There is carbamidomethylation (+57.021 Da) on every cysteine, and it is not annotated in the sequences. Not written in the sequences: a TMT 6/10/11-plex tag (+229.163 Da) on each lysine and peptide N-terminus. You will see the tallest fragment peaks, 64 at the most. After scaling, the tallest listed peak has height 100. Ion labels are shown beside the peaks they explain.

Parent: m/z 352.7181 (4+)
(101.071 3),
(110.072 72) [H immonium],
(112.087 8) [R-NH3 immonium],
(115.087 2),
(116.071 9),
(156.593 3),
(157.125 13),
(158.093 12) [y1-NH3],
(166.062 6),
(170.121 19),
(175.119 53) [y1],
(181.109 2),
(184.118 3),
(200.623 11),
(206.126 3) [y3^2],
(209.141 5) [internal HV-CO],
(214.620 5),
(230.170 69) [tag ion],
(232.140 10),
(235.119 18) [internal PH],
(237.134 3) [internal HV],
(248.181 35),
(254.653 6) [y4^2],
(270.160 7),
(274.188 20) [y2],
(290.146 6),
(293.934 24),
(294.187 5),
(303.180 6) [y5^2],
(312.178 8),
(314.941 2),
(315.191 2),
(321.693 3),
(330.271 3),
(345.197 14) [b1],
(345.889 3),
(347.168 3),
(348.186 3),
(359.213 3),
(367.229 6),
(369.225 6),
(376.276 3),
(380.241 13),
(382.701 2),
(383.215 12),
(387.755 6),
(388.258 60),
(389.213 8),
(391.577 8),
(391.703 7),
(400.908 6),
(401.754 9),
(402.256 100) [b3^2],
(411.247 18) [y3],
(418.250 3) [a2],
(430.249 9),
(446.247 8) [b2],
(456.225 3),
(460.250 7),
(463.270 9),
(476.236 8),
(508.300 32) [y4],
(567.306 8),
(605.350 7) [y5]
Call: DTKPPHVR
Est. probability: 0.99
Modified residues: only the fixed ones | Formula: C57[13C]8H108N16[15N]2O16 | Precursor mass error: +2.4 ppm | Intensity explained: 54% | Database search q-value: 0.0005 | Source protein: Carboxylic ester hydrolase (CES2, A0ABI7W7D5) | Protein positions: 464-471 | Observed mass: 1406.843 Da | Order taken from the database: none

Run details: The sample comes from Felis catus. The protein sample was treated with trypsin for digestion. Which instrument? Q Exactive.